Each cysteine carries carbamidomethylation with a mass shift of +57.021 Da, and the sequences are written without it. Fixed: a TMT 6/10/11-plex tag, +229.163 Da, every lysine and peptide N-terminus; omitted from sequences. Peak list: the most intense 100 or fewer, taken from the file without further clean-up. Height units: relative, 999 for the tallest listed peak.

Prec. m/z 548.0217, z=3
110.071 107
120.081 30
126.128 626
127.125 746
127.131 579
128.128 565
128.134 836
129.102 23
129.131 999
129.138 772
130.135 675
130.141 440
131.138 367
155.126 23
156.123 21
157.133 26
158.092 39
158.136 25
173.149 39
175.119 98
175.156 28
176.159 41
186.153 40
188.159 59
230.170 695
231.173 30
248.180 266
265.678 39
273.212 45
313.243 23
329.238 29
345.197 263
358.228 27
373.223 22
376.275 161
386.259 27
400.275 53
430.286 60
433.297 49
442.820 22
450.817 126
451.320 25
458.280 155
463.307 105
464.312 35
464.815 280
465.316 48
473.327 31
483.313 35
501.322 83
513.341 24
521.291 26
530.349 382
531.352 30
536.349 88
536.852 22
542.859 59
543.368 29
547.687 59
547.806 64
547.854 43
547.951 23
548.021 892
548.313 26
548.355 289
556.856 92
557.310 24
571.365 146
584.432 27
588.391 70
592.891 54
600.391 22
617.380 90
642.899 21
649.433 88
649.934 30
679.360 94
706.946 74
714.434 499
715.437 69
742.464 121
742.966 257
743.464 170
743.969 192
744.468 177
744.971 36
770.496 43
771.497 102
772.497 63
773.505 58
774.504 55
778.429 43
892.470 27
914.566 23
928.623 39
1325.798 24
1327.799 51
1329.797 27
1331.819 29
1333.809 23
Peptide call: DILKPSPGK
Probability correct: 99%
Runners-up: nothing close
Modifications: only the fixed ones; Calculated mass: 1641.0434 Da; Error: -0.1 ppm; Bond coverage: 8 of 8; Order not fixed by the main ion series: none
Ion assignments:
y1: 376.275
y2: 433.297
y3: 530.349
y3^2: 265.678
y4: 617.380
y5: 714.434
y6^2: 536.349
y7^2: 592.891
y8^2: 649.433
b1: 345.197
b2: 458.280
b3: 571.365
b4: 928.623
b4^2: 464.815
b5^2: 513.341
b6^2: 556.856
a2: 430.286
a3: 543.368
prec^3: 548.021
internal ILK: 584.432
cleaved tag: 230.170
tag reporter: 126.128
tag reporter: 127.125
tag reporter: 127.131
tag reporter: 128.128
tag reporter: 128.134
tag reporter: 129.131
tag reporter: 129.138
tag reporter: 130.135
tag reporter: 130.141
tag reporter: 131.138
cleaved tag 13C: 231.173
b4^2 13C: 465.316
y3 13C: 531.352
y6^2 13C: 536.852
prec^3 13C: 548.355
y8^2 13C: 649.934
y5 13C: 715.437

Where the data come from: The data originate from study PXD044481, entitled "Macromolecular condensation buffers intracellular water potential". The specimen is from Mus musculus. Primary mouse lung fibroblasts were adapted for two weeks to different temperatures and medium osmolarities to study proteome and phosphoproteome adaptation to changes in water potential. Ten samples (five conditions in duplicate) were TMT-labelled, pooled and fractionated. Sample details: material: primary lung fibroblasts; tmt channels: control, hypoosmotic, hyperosmotic, low temperature, high temperature (duplicates) mixed in one run. Proteins were subjected to digestion with trypsin. MS/MS on Q Exactive, fragmentation by HCD.